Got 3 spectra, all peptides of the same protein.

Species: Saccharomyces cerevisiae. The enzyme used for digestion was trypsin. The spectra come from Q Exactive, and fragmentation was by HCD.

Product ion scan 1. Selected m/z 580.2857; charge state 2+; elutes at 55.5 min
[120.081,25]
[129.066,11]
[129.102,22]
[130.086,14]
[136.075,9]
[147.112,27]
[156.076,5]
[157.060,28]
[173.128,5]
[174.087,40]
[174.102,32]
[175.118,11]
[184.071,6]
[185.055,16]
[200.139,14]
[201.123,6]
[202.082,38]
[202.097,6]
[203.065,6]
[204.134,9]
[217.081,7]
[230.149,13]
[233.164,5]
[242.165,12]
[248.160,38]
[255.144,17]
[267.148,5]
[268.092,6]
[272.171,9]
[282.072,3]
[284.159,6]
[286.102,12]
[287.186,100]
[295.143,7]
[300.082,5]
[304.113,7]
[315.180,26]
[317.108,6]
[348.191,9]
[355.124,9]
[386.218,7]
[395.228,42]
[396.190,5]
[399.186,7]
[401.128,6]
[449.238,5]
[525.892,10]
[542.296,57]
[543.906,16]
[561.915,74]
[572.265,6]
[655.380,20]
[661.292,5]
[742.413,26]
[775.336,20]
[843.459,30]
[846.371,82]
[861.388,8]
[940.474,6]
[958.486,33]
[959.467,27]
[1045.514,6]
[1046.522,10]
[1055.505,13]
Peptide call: NSDTSIFFTK
Chance of being right: 0.99
Labelled peaks: 147.112 y1, 248.160 y2, 395.228 y3, 542.296 y4, 655.380 y5, 742.413 y6, 843.459 y7, 958.486 y8, 1045.514 y9, 202.082 b2, 317.108 b3, 129.102 y1-H2O, 130.086 y1-NH3, 230.149 y2-H2O, 940.474 y8-H2O, 184.071 b2-H2O, 185.055 b2-NH3, 300.082 b3-NH3, 401.128 b4-NH3, 174.087 a2, 286.102 SDT-H2O internal, 304.113 SDT internal, 348.191 SIF internal, 396.190 FFT internal, 449.238 TSIF internal, 120.081 imm F

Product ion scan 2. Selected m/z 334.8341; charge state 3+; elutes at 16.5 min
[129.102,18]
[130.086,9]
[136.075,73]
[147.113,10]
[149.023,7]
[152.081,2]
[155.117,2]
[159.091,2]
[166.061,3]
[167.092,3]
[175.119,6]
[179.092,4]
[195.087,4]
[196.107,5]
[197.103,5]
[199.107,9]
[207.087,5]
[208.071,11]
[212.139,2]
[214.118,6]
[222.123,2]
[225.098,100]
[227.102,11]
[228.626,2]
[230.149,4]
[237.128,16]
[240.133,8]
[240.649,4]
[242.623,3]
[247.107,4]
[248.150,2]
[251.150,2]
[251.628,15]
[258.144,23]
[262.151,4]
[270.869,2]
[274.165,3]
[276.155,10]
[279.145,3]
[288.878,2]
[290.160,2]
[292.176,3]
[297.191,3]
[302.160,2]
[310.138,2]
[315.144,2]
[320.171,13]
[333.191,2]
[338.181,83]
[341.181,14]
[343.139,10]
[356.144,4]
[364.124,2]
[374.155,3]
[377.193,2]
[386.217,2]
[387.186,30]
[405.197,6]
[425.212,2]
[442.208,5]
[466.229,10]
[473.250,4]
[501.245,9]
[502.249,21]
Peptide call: SHLYPET[Formyl]K
Chance of being right: 0.90
Labelled peaks: 147.113 y1, 276.155 y2, 405.197 y3, 502.249 y4, 251.628 y4++, 225.098 b2, 338.181 b3, 501.245 b4, 129.102 y1-H2O, 130.086 y1-NH3, 258.144 y2-H2O, 387.186 y3-H2O, 242.623 y4-H2O++, 207.087 b2-H2O, 320.171 b3-H2O, 197.103 a2, 473.250 a4, 199.107 PE-CO internal, 227.102 PE internal, 251.150 HL internal, 356.144 PET[Formyl] internal, 136.075 imm Y

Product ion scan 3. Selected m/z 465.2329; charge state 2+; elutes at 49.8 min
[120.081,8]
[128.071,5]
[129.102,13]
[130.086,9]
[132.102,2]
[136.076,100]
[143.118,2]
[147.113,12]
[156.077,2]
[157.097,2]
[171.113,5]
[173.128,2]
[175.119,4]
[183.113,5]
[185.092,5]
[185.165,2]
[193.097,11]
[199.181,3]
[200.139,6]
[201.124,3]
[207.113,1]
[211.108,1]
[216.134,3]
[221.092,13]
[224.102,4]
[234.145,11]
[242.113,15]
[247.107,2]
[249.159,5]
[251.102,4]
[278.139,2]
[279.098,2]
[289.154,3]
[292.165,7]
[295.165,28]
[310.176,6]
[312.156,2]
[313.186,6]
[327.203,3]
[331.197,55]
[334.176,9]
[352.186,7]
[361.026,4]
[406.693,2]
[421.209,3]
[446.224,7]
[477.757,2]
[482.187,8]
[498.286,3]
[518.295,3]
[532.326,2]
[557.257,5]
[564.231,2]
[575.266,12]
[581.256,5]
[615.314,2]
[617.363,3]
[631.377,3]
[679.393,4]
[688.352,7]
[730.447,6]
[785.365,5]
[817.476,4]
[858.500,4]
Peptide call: [Formyl]-VNLEDPSK
Chance of being right: 0.90
Labelled peaks: 147.113 y1, 234.145 y2, 331.197 y3, 446.224 y4, 575.266 y5, 688.352 y6, 128.071 b1, 242.113 b2, 129.102 y1-H2O, 130.086 y1-NH3, 216.134 y2-H2O, 313.186 y3-H2O, 557.257 y5-H2O, 785.365 y7-NH3, 224.102 b2-H2O, 581.256 b5-H2O, 327.203 a3

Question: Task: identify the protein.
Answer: Dolichyl-diphosphooligosaccharide--protein glycosyltransferase subunit 3 (OST3, P48439).

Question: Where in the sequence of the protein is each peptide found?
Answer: NSDTSIFFTK (101-110), VNLEDPSK (111-118), SHLYPETK (296-303).

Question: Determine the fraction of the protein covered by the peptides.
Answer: 26 of 350 residues, which is 7%.